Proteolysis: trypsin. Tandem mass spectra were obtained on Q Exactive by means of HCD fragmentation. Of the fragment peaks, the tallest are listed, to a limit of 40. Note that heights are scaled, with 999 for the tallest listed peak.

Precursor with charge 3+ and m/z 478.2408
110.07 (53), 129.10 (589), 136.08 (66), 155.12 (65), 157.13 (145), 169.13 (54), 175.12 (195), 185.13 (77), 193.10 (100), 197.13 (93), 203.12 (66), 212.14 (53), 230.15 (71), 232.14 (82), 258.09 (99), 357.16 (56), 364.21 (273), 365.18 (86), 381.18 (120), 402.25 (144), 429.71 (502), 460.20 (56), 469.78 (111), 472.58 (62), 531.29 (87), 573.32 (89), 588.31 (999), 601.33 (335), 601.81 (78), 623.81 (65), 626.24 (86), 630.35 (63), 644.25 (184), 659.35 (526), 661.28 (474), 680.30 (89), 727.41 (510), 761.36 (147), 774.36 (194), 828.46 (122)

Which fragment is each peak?
157.13 (LA-CO internal); 175.12 (y1); 185.13 (LA internal); 230.15 (a2); 402.25 (y3); 531.29 (y4); 588.31 (y5); 644.25 (b6-NH3); 659.35 (y6); 661.28 (b6); 774.36 (b7)

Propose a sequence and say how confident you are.
KESDSNLAGENIR 99%

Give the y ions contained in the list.
y1, y3, y4, y5 and y6.

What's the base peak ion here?
The ion y5 accounts for m/z 588.31: the last 5 residues (GENIR), charge 1+.

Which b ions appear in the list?
b6 and b7.

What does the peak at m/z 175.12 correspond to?
m/z: 175.12 | Ion: y1 | Description: the last residue (R), charge 1+